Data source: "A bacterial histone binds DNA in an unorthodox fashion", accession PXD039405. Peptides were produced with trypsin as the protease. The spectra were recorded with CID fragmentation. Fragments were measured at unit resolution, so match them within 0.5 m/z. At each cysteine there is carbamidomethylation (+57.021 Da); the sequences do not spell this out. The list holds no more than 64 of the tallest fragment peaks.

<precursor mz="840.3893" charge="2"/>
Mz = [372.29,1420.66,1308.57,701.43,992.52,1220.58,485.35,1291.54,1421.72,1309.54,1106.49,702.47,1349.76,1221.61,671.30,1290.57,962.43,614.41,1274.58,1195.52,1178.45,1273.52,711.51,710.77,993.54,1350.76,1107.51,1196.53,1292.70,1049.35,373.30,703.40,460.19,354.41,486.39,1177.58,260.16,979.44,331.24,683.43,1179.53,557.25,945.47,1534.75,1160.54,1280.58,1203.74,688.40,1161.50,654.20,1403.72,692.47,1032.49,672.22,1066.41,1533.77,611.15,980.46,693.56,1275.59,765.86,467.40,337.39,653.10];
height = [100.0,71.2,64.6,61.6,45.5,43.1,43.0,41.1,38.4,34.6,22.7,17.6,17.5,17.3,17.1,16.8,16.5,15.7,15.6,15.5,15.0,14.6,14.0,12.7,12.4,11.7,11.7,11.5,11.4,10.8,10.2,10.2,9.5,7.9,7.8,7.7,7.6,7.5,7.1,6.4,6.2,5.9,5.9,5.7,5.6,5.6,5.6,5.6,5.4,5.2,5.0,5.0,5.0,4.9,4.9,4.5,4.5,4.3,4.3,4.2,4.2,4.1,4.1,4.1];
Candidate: MQAENNYQSELPQK
Estimated confidence: leaning, 70%
Other possibilities: MQAENNYQSEIPQK - doubtful, 25%
Mass alone cannot separate the I and L versions.
Fragment annotation, assuming the first: 372.29 [y3], 1420.66 [y12], 1308.57 [b11], 701.43 [y6], 992.52 [y8], 1220.58 [y10], 485.35 [y4], 1291.54 [b11-17], 1421.72 [y12 13C], 1309.54 [b11 13C], 1106.49 [y9], 702.47 [y6 13C], 1349.76 [y11], 1221.61 [y10 13C], 671.30 [b6-17], 1290.57 [b11-18], 962.43 [b8-17], 614.41 [y5], 1195.52 [b10], 1178.45 [b10-17], 710.77 [y12(2+)], 993.54 [y8 13C], 1350.76 [y11 13C], 1107.51 [y9 13C], 1196.53 [b10 13C], 1292.70 [b11-17 13C], 1049.35 [b9-17], 373.30 [y3 13C], 460.19 [b4], 486.39 [y4 13C], 1177.58 [b10-18], 260.16 [b2], 979.44 [b8], 331.24 [b3], 683.43 [y6-18], 1179.53 [b10-17 13C], 557.25 [b5-17], 1280.58 [a11], 1203.74 [y10-17], 688.40 [b6], 1403.72 [y12-17], 672.22 [b6-17 13C], 1066.41 [b9], 1533.77 [b13], 980.46 [b8 13C], 765.86 [y13-18(2+)], 467.40 [y4-18]